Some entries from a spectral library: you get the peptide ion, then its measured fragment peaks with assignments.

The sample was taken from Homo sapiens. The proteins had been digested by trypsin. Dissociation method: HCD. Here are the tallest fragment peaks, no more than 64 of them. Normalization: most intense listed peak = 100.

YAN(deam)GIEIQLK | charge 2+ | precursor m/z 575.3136
[101.072, 3] "Imm-Q" | [102.056, 3] "Imm-E" | [110.072, 8] | [119.050, 5] | [120.074, 3] | [120.082, 32] | [129.103, 16] "y1-H2O" | [130.087, 11] "y1-NH3" | [136.077, 100] "Imm-Y" | [143.119, 8]
[147.113, 13] "y1" | [159.093, 3] | [167.083, 7] | [173.093, 3] | [173.130, 7] | [175.120, 2] | [185.094, 6] | [187.109, 3] | [187.145, 62] | [201.124, 3]
[207.114, 57] "a2" | [215.140, 13] "internal IE-CO" | [219.115, 3] | [219.151, 11] | [230.083, 5] | [233.097, 6] | [235.109, 23] "b2" | [243.135, 3] "internal IE" | [247.146, 2] | [249.161, 7]
[260.198, 11] "y2" | [262.142, 2] | [263.104, 3] | [283.112, 3] | [286.140, 2] "internal N(deam)GI" | [326.119, 2] | [344.128, 2] | [347.231, 3] | [349.156, 3] | [371.233, 6] "y3-NH3"
[388.258, 7] "y3" | [415.187, 3] "internal N(deam)GIE" | [501.340, 6] "y4" | [502.331, 3] | [542.795, 2] | [630.388, 10] "y5" | [716.421, 7] | [743.467, 7] "y6" | [767.438, 2] | [800.493, 7] "y7"
[801.486, 2] | [807.432, 6] | [839.389, 6] | [864.488, 2] | [875.417, 2] | [888.507, 2] | [903.479, 3] | [915.520, 41] "y8" | [918.461, 7] | [936.477, 33]
[950.467, 3] | [986.560, 14] "y9" | [987.550, 7] | [1001.507, 3]
Conf.: very strong, 99%

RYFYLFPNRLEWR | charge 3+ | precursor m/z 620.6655
[112.088, 5] "Imm-R-NH3" | [115.087, 3] | [120.082, 33] "Imm-F" | [136.076, 12] "Imm-Y" | [140.082, 5] | [157.109, 12] "y1-H2O" | [158.093, 7] "y1-NH3" | [159.092, 8] "Imm-W" | [175.120, 27] "y1" | [212.104, 5] "internal PN"
[229.110, 3] | [233.130, 8] | [260.141, 3] | [261.124, 6] | [275.151, 16] | [283.145, 8] "internal YF-CO" | [284.144, 3] | [299.152, 4] | [303.147, 6] "b2-NH3" | [311.140, 8] "internal YF"
[327.146, 5] | [343.189, 3] "y2-H2O" | [344.173, 11] "y2-NH3" | [351.179, 10] | [361.200, 100] "y2" | [368.205, 3] "internal PNR" | [408.193, 3] | [439.247, 3] "a3" | [450.215, 3] "b3-NH3" | [464.264, 3]
[467.243, 8] "b3" | [474.204, 2] "internal YFY" | [477.254, 5] "y7-NH3++" | [485.767, 3] "y7++" | [490.243, 3] "y3" | [602.312, 6] "a4" | [603.326, 8] "y4" | [610.334, 4] "internal PNRLE" | [613.280, 5] "b4-NH3" | [614.991, 8] "prec-NH3+++"
[615.326, 12] "prec-NH3+++ isotope" | [615.840, 2] "y9++" | [629.333, 7] "b9++" | [630.307, 19] "b4" | [698.371, 3] | [715.396, 11] "a5" | [726.365, 6] "b5-NH3" | [727.886, 4] | [728.388, 4] | [736.400, 11]
[741.885, 4] "b11-NH3++" | [742.391, 5] "b11-NH3++ isotope" | [743.391, 21] "b5" | [750.397, 13] "b11++" | [770.910, 3] "y11++" | [813.440, 2] | [852.444, 5] "y12++" | [856.446, 3] "y6-NH3" | [862.465, 7] "a6" | [873.435, 3] "b6-NH3"
[890.460, 9] "b6" | [910.494, 6] | [953.500, 10] "y7-NH3" | [1101.564, 2] "b8"
Conf.: very strong, 99%

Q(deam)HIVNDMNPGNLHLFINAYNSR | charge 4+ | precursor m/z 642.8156
[101.071, 5] | [102.055, 9] "a1" | [104.053, 58] "Imm-M" | [110.072, 28] "Imm-H" | [120.081, 34] "Imm-F" | [129.102, 8] | [136.076, 24] "Imm-Y" | [147.113, 11] | [158.093, 5] "y1-NH3" | [173.129, 6]
[175.119, 10] "y1" | [199.180, 5] | [201.123, 9] | [204.134, 6] | [221.103, 6] | [230.077, 5] "internal ND" | [249.098, 23] "b2-H2O" | [251.151, 10] "internal HI" | [255.145, 16] | [267.109, 37] "b2"
[269.124, 15] "internal NPG" | [276.135, 6] | [301.227, 6] | [316.680, 7] | [354.213, 8] | [354.669, 6] "b6++" | [362.182, 12] "b3-H2O" | [376.195, 14] "y3" | [380.193, 38] "b3" | [382.210, 7] "internal PGNL"
[390.212, 6] | [461.248, 9] "b4-H2O" | [479.261, 16] "b4" | [491.271, 9] | [519.268, 22] "internal PGNLH" | [531.324, 9] | [539.253, 20] "y4" | [539.619, 6] | [565.948, 6] | [572.311, 9]
[593.308, 7] "b5" | [594.304, 5] | [610.295, 20] "y5" | [617.819, 9] "y10++" | [625.349, 10] | [632.352, 13] "internal PGNLHL" | [690.322, 21] "b6-H2O" | [693.360, 6] | [708.331, 77] "b6" | [724.338, 39] "y6"
[759.896, 14] "y13++" | [779.422, 8] | [799.412, 6] "y14-H2O++" | [799.910, 15] "y14-NH3++" | [808.421, 100] "y14++" | [837.422, 23] "y7" | [839.368, 21] "b7" | [856.932, 8] "y15-NH3++" | [865.443, 14] "y15++" | [870.926, 9]
[953.418, 9] "b8" | [984.490, 41] "y8" | [1097.574, 26] "y9" | [1234.634, 16] "y10"
Conf.: very strong, 99%